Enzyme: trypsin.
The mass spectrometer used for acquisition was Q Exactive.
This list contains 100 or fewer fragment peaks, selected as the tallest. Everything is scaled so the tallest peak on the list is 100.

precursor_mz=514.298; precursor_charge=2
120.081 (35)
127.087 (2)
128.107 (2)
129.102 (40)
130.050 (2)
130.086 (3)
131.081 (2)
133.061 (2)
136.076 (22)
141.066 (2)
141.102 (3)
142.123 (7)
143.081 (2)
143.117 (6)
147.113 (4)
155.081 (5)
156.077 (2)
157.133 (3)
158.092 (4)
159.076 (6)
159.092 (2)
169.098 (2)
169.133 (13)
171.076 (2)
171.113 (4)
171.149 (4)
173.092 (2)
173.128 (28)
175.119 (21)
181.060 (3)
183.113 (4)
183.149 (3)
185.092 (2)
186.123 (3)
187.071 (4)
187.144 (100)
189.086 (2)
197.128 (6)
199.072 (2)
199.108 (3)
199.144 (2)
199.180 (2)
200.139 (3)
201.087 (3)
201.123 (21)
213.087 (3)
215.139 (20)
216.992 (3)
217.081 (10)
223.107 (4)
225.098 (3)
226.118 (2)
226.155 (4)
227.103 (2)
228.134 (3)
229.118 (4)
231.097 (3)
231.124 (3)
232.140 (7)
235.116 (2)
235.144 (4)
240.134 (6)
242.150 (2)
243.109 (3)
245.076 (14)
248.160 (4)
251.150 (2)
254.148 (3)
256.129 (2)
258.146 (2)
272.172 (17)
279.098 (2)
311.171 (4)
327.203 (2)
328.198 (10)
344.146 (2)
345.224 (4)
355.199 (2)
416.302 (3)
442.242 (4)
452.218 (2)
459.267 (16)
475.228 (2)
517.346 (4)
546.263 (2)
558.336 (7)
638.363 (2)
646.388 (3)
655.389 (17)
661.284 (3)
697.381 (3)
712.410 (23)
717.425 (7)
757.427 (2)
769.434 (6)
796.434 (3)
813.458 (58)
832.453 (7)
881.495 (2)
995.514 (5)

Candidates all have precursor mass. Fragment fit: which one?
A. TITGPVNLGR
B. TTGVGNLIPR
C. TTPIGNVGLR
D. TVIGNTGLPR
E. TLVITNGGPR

Choice A (TITGPVNLGR).

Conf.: 0.99
Peak annotations: 187.144 -> a2, 813.458 -> y8, 712.410 -> y7, 175.119 -> y1, 215.139 -> b2, 655.389 -> y6, 459.267 -> y4, 328.198 -> y6^2+, 558.336 -> y5, 232.140 -> y2, 143.117 -> int LG-28, 197.128 -> b2-18, 159.076 -> int TG, 155.081 -> int GP, 158.092 -> y1-17, 311.171 -> int PVN, 345.224 -> y3, 442.242 -> y4-17, 171.113 -> int LG, 200.139 -> int NL-28, 796.434 -> y8-17, 228.134 -> int NL, 254.148 -> int GPV, 127.087 -> int GP-28, 355.199 -> b4-18, 141.066 -> int TG-18, 256.129 -> int TGP, 327.203 -> int VNL, 638.363 -> y6-17, 131.081 -> int TG-28